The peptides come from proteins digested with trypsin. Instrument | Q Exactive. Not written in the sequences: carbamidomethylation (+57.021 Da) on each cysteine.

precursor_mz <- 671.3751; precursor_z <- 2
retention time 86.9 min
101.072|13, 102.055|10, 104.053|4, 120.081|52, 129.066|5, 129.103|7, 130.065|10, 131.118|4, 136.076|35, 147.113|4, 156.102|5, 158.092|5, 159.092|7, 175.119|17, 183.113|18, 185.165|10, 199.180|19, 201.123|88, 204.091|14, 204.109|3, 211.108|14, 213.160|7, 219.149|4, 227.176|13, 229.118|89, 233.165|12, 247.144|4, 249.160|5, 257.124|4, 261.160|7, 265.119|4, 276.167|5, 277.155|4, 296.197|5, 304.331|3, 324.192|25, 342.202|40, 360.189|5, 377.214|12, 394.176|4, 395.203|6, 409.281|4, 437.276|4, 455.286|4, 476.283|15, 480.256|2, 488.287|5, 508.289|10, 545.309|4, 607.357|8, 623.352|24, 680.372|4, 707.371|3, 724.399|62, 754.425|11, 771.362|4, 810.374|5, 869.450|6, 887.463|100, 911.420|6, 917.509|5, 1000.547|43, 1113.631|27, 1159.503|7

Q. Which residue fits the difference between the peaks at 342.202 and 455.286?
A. A residue mass of 113.084, that of leucine or isoleucine (L/I), matches the observed gap of 113.084.

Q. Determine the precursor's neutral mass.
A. The calculation (m/z − 1.00728) × 2 returns 1340.736 Da.

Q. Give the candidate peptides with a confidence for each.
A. EVLLYTFVTTR
Confidence: 99%
Other possibilities: none close

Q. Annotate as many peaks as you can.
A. 102.055: a1, 120.081: immonium F, 136.076: immonium Y, 158.092: y1-NH3, 175.119: y1, 185.165: int. VL-CO, 199.180: int. LL-CO, 201.123: a2, 211.108: b2-H2O, 213.160: int. VL, 219.149: int. FV-CO, 227.176: int. LL, 229.118: b2, 247.144: int. FV, 249.160: int. LY-CO, 265.119: int. YT, 276.167: y2, 277.155: int. LY, 324.192: b3-H2O, 342.202: b3, 360.189: y3-NH3, 377.214: y3, 437.276: b4-H2O, 455.286: b4, 476.283: y4, 623.352: y5, 707.371: y6-NH3, 724.399: y6, 869.450: y7-H2O, 887.463: y7, 1000.547: y8, 1113.631: y9
Probable co-eluting peptide: GAQAAIVVYDITSQDTFGR (3+, m/z 671.34): 129.066: b2, 257.124: b3, 480.256: y4, 810.374: y7, 911.420: y8